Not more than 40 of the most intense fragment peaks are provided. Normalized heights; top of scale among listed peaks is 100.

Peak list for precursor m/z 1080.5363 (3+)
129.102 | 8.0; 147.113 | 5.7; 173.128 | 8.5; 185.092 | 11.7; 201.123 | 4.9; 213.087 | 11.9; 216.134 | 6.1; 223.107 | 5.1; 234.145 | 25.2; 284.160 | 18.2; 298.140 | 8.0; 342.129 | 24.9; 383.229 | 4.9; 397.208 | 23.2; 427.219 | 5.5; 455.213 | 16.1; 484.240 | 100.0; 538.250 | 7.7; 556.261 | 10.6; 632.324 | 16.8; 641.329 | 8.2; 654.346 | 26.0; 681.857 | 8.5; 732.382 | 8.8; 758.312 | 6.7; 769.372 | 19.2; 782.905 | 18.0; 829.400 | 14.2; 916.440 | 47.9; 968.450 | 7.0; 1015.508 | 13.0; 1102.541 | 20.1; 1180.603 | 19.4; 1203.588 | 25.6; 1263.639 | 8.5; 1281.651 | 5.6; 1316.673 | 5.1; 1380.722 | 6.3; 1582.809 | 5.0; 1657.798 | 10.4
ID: DSLMSSHPIIVTVTTPDEITSVFDGISYSK
ID confidence: 0.99
Modifications: none
Monoisotopic mass: 3238.5955 Da
Error: -2.6 ppm
Backbone bonds with an ion: 17 of 29
From protein: Glutamyl aminopeptidase (ENPEP, Q07075)
Residues: 452-481
Precursor neutral mass: 3238.587 Da
Stretches of unproven order: D1-H7, P8-I9, I10-V11, P16-E18, G25-I26
Fragment matches: 129.102 y1-H2O, 147.113 y1, 173.128 int(SL-CO), 185.092 int(PD-CO), 201.123 int(SL), 213.087 int(PD), 216.134 y2-H2O, 234.145 y2, 298.140 b3-H2O, 342.129 int(PDE), 397.208 y3, 455.213 int(PDEI), 484.240 y4, 556.261 int(PDEIT), 632.324 b12-H2O^2, 641.329 b12^2, 654.346 y6, 681.857 b13-H2O^2, 732.382 b14-H2O^2, 758.312 b7, 769.372 y7, 782.905 b15-H2O^2, 829.400 y15^2, 916.440 y8, 968.450 b9, 1015.508 y9, 1102.541 y10, 1180.603 b11, 1203.588 y11, 1263.639 b12-H2O, 1281.651 b12, 1316.673 y12, 1380.722 b13, 1582.809 b15, 1657.798 y15

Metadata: The analysed material came from Homo sapiens. These are HCD spectra.